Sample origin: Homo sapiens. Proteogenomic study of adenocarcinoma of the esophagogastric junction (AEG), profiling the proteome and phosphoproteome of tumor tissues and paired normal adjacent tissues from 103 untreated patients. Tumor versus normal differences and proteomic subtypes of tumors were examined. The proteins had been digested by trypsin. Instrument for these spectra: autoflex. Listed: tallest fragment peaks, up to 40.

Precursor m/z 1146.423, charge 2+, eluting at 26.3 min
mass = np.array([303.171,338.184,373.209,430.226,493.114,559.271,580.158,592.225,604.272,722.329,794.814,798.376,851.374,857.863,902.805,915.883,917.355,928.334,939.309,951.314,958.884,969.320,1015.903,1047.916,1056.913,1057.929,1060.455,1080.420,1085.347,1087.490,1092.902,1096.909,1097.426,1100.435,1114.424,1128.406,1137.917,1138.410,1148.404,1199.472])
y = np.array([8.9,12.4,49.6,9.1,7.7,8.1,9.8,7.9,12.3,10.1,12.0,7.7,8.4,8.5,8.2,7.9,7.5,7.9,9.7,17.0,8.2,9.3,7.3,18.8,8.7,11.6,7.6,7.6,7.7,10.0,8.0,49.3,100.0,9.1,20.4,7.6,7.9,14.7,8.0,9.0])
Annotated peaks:
373.209,y3
493.114,b4
559.271,y5
580.158,b5
722.329,y6
851.374,y7
902.805,b15^2+
951.314,b16-18^2+
1097.426,precursor-98^2+
1114.424,precursor-64^2+
1137.917,precursor-17^2+
1138.410,precursor-17^2+ 13C
Rank 1: M[Oxidation]DDDSYSHHS[Phospho]GLEYADPEK
Estimated confidence: about even, 55%
Other possibilities: M[Oxidation]DDDSYS[Phospho]HHSGLEYADPEK (less likely, 20%); M[Oxidation]DDDSY[Phospho]SHHSGLEYADPEK (less likely, 10%)
Localization is not certain.
Protein: Caveolin-2 (CAV2, P51636)